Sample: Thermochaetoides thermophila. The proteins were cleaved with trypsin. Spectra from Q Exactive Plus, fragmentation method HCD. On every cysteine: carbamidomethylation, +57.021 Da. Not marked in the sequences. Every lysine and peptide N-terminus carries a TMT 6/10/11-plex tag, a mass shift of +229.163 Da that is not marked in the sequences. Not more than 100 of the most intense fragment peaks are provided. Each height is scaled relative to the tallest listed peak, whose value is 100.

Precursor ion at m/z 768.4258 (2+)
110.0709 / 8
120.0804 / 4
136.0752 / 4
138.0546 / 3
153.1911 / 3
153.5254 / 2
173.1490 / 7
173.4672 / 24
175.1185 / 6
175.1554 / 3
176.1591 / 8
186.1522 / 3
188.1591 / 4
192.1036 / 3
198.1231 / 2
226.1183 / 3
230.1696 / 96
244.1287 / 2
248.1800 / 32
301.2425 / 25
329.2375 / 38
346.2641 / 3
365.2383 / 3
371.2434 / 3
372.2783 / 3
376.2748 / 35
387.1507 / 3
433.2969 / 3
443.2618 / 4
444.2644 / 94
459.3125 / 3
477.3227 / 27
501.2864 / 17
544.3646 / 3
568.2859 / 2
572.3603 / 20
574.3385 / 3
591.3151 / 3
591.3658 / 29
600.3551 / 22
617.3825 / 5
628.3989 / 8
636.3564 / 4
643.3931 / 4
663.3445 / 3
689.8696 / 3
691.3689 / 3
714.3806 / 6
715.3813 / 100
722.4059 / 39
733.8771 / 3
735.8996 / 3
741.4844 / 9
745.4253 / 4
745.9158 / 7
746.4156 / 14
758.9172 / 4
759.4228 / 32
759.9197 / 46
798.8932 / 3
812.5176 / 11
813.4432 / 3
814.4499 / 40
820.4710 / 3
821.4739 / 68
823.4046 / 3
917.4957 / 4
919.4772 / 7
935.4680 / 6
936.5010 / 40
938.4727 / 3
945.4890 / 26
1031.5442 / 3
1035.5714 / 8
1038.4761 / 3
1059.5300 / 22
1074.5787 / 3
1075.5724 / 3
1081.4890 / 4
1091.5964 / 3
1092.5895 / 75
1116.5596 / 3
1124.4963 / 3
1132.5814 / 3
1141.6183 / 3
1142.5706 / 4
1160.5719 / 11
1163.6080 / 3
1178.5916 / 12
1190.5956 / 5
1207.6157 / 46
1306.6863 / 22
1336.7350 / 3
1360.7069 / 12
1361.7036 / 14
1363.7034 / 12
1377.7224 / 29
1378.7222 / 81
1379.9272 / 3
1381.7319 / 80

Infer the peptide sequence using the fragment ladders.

Precursor record: m/z 768.4258 | charge 2+ | neutral mass 1534.837 Da.

y-ion ladder, read starting at the C-terminus, from H2O plus a proton (19.018):
y1 376.2748: +357.2570 = K(+229.16)
y2 477.3227: +101.0479 = T
y3 591.3658: +114.0431 = N
y4 722.4059: +131.0401 = M
y5 821.4739: +99.0680 = V
y6 936.5010: +115.0271 = D
y7 1035.5714: +99.0704 = V
y8 1092.5895: +57.0181 = G
y9 1207.6157: +115.0262 = D
Gap between the last y ion and the whole peptide (MH+): 328.23 = V with the terminal +229.16

We read the b series from the N-terminus, starting from a proton (1.007):
b1 329.2375: +328.2302 = V with the terminal +229.16
b2 444.2644: +115.0269 = D
b3 501.2864: +57.0220 = G
b4 600.3551: +99.0687 = V
b5 715.3813: +115.0262 = D
b6 814.4499: +99.0686 = V
b7 945.4890: +131.0391 = M
b8 1059.5300: +114.0410 = N
b9 1160.5719: +101.0419 = T
From the last b ion to the whole peptide (MH+ - H2O): 357.26 = K(+229.16)

The matching peptide is VDGVDVMNTK; 1534.843 Da is its calculated mass.

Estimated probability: 99%
Explained peaks:
230.1696: whole tag
301.2425: a1
329.2375: b1
376.2748: y1
387.1507: internal DGVD
444.2644: b2
459.3125: y2-H2O
477.3227: y2
501.2864: b3
572.3603: a4
574.3385: y3-NH3
591.3658: y3
600.3551: b4
715.3813: b5
722.4059: y4
759.4228: prec-H2O^2+
759.9197: prec-NH3^2+
814.4499: b6
821.4739: y5
917.4957: a7
919.4772: y6-NH3
936.5010: y6
945.4890: b7
1031.5442: a8
1035.5714: y7
1059.5300: b8
1074.5787: y8-H2O
1075.5724: y8-NH3
1092.5895: y8
1132.5814: a9
1142.5706: b9-H2O
1160.5719: b9
1190.5956: y9-NH3
1207.6157: y9